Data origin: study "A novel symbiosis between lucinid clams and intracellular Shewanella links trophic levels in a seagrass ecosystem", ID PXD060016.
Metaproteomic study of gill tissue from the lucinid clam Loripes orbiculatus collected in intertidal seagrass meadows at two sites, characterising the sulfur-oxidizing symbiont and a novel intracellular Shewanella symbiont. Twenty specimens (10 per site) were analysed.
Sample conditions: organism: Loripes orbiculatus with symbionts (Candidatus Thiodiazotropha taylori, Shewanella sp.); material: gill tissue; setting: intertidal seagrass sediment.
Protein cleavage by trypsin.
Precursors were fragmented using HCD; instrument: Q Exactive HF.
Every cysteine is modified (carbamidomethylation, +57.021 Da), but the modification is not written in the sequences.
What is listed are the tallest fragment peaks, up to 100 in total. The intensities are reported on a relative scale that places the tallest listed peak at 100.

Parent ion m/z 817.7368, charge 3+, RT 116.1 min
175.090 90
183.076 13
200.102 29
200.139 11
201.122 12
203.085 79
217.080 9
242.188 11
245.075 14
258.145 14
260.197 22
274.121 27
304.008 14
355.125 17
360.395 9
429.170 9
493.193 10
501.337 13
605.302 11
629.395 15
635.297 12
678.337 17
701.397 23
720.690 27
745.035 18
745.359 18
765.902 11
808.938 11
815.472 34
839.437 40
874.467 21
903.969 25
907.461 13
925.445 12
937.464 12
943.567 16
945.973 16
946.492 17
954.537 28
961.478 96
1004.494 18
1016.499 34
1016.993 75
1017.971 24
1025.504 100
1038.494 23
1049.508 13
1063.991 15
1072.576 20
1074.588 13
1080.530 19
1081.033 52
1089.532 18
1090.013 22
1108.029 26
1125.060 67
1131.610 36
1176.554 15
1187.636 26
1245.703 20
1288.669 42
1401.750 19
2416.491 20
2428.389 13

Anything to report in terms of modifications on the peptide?
No, there is none to report.

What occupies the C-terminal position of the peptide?
K (lysine).

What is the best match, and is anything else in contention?
AMAQQDEFELTDEKWQQILK
Match confidence: firm
Not ruled out: none in contention

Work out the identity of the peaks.
175.090 → a_2
200.102 → int AQ
203.085 → b_2
217.080 → int TD
245.075 → int DE
258.145 → int EK
260.197 → y_2
274.121 → b_3
501.337 → y_4
629.395 → y_5
701.397 → y_11^2
765.902 → y_12^2
815.472 → y_6
839.437 → y_13^2
903.969 → y_14^2
943.567 → y_7
961.478 → y_15^2
1016.499 → y_16-H2O^2
1016.993 → y_16-NH3^2
1025.504 → y_16^2
1080.530 → y_17-H2O^2
1081.033 → y_17-NH3^2
1089.532 → y_17^2
1125.060 → y_18^2
1187.636 → y_9
1288.669 → y_10
1401.750 → y_11